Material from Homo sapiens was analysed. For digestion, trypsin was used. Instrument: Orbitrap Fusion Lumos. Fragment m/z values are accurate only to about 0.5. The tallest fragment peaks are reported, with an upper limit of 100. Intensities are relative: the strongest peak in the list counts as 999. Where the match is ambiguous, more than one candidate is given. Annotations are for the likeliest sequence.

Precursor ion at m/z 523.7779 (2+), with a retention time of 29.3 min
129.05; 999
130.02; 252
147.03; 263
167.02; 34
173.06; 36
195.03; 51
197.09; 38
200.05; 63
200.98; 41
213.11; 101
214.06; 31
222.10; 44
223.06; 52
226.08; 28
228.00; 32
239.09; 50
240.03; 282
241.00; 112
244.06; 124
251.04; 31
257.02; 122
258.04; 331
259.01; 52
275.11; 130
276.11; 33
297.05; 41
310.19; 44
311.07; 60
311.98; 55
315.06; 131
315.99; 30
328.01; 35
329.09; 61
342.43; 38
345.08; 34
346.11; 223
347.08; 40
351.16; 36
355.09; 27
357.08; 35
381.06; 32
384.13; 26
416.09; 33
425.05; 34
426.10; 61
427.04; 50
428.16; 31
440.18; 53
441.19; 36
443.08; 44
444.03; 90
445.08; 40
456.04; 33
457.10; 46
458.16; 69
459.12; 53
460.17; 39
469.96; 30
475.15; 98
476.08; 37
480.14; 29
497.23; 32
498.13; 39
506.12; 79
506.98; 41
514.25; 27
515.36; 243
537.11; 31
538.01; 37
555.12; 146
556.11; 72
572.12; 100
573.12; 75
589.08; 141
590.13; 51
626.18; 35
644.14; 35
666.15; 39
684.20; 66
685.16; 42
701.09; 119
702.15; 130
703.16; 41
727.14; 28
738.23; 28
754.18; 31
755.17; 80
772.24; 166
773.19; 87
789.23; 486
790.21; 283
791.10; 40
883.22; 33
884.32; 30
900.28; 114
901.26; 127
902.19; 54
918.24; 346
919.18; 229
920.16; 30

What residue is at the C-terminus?
Lysine, symbol K.

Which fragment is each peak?
147.03 [y1 +K] | 275.11 [y2 +Q] | 346.11 [y3 +A] | 475.15 [y4 +E] | 589.08 [y5 +N] | 702.15 [y6 +L] | 789.23 [y7 +S] | 918.24 [y8 +E] | 258.04 [b2 +KE] | 345.08 [b3 +S] | 572.12 [b5 +LN] | 701.09 [b6 +E] | 772.24 [b7 +A] | 900.28 [b8 +Q] | 129.05 [y1-H2O] | 257.02 [y2-H2O] | 457.10 [y4-H2O] | 901.26 [y8-NH3] | 240.03 [b2-H2O] | 440.18 [b4-H2O] | 555.12 [b5-NH3] | 754.18 [b7-H2O] | 755.17 [b7-NH3] | 883.22 [b8-NH3] | 476.08 [y4 M+1] | 556.11 [b5-NH3 M+1] | 590.13 [y5 M+1] | 703.16 [y6 M+1] | 773.19 [b7 M+1] | 790.21 [y7 M+1] | 902.19 [y8-NH3 M+1] | 919.18 [y8 M+1]

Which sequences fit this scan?
KESLNEAQK
Confidence in the match: confident, 99%

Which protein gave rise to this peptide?
Spectrin alpha chain, erythrocytic 1 (SPTA1, P02549), residues 1282 to 1290.

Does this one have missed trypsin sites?
1: after K1.

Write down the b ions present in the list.
b2, b3, b5, b6, b7 and b8.